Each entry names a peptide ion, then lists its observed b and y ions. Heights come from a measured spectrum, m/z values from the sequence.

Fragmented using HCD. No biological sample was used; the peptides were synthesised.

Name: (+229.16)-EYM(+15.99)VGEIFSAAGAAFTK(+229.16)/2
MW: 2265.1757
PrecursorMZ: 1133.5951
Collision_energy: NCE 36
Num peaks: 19
359.213 480 b1+
376.276 999 y1+
477.323 390 y2+
522.276 370 b2+
624.392 380 y3+
669.312 290 b3+
695.429 270 y4+
766.466 160 y5+
768.380 100 b4+
823.488 380 y6+
894.525 410 y7+
954.444 220 b6+
965.562 240 y8+
1052.594 330 y9+
1067.528 160 b7+
1199.662 390 y10+
1312.746 140 y11+
1441.789 70 y12+
1498.810 180 y13+

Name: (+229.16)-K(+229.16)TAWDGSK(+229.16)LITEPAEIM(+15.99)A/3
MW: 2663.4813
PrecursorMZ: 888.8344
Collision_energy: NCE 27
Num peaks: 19
237.090 693 y2+
350.174 290 y3+
380.260 32 b3++
530.813 242 b5++
587.428 16 b1+
647.307 338 y6+
776.349 32 y7+
781.469 97 b8++
838.011 145 b9++
877.397 16 y8+
894.553 387 b10++
945.077 242 b11++
945.592 177 b4+
1009.598 999 b12++
1058.125 32 b13++
1060.619 81 b5+
1093.643 274 b14++
1158.164 982 b15++
1214.706 548 b16++

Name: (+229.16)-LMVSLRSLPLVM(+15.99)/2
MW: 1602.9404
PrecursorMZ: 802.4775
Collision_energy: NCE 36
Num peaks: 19
166.053 250 y1+
265.122 170 y2+
343.254 569 b1+
465.294 200 b6++
474.295 380 b2+
475.258 170 y4+
508.810 120 b7++
565.352 250 b8++
573.363 230 b3+
613.878 310 b9++
660.395 150 b4+
670.420 999 b10++
719.954 889 b11++
773.479 110 b5+
1016.612 50 b7+
1129.696 100 b8+
1130.660 70 y10+
1261.701 60 y11+
1339.833 50 b10+

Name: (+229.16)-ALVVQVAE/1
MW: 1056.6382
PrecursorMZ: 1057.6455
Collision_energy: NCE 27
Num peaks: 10
301.207 100 b1+
414.291 260 b2+
446.225 20 y4+
513.360 629 b3+
612.428 669 b4+
644.361 10 y6+
740.487 849 b5+
757.445 30 y7+
839.555 999 b6+
910.592 519 b7+

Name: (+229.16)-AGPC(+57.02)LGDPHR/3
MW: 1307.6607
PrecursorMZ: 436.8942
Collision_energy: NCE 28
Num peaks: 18
175.119 110 y1+
205.119 340 y3++
262.632 10 y4++
291.143 60 y5++
301.207 20 b1+
312.178 60 y2+
347.685 60 y6++
358.229 519 b2+
409.231 999 y3+
455.282 30 b3+
567.782 10 b9++
581.279 619 y5+
615.312 639 b4+
694.363 220 y6+
728.396 40 b5+
785.418 20 b6+
854.394 30 y7+
900.445 90 b7+

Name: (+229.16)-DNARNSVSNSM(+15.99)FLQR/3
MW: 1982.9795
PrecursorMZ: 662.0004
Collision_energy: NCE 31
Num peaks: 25
175.119 999 y1+
303.178 130 y2+
343.693 509 b4++
345.197 400 b1+
400.714 220 b5++
416.262 130 y3+
444.230 180 b6++
459.240 110 b2+
493.764 210 b7++
530.277 140 b3+
537.281 150 b8++
563.330 230 y4+
594.302 300 b9++
637.818 330 b10++
710.365 100 y5+
711.336 739 b11++
784.870 619 b12++
797.397 200 y6+
820.402 420 y14++
841.412 500 b13++
905.441 500 b14++
911.440 150 y7+
998.472 450 y8+
1097.541 80 y9+
1298.616 80 y11+

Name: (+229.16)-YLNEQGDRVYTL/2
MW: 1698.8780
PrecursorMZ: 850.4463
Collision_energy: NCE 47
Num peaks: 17
132.102 60 y1+
233.150 150 y2+
393.234 999 b1+
396.213 10 y3+
506.318 400 b2+
603.309 20 b8++
620.361 410 b3+
651.382 220 y5+
749.403 270 b4+
823.431 30 y7+
877.462 100 b5+
934.483 60 b6+
951.489 50 y8+
1049.510 110 b7+
1080.532 20 y9+
1194.575 40 y10+
1307.659 20 y11+

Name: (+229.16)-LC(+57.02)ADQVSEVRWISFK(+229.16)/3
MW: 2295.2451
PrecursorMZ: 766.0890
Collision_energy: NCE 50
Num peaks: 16
343.254 629 b1+
376.276 500 y1+
503.285 470 b2+
523.344 160 y2+
574.322 230 b3+
582.858 30 y7++
610.376 320 y3+
689.349 999 b4+
694.364 20 b10++
723.460 110 y4+
817.408 509 b5+
909.540 50 y5+
916.476 100 b6+
1003.508 50 b7+
1132.551 70 b8+
1231.619 20 b9+